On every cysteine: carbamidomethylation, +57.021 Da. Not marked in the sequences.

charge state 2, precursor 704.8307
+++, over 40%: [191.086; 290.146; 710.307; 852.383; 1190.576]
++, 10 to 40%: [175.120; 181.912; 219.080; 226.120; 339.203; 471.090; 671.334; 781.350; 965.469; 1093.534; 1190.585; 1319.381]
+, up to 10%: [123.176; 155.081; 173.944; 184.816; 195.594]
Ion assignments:
175.120 → y1 +R
290.146 → y2 +D
710.307 → y6
781.350 → y7 +A
852.383 → y8 +A
965.469 → y9 +L
1093.534 → y11 +GA
1190.576 → y12 +P
219.080 → b2 +M(+15.99)A
155.081 → b2-CH4SO
191.086 → a2
226.120 → int. APG
339.203 → int. PGAL
Peptide: M(+15.99)APGALAAGTFN(+0.98)DR [near certain, 98%]
Mods: oxidation on M1 and deamidation on N12
Molecular formula: C59H93N17O21S
Error: +1.1 ppm
Share of listed intensity explained: 82%
Bond coverage: 8 of 13
Source protein: Sterol carrier protein 2 (LOC113497353, A0A7E5VWG5)
Taxon: Trichoplusia ni
Neutral mass: 1407.647 Da

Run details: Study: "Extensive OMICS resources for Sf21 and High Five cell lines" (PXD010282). Species listed for the study: Spodoptera frugiperda and Trichoplusia ni. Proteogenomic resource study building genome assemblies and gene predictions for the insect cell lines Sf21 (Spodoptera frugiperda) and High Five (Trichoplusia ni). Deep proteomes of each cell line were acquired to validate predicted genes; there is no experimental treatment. Experimental condition: strain: High Five; material: cells; extract: tryptic peptides, high pH reversed-phase prefractionated; method: MaxQuant Andromeda peak list, HCD FTMS. The digest was prepared with trypsin. Processing: isotope clusters collapsed and converted to charge 1; other peaks left as measured.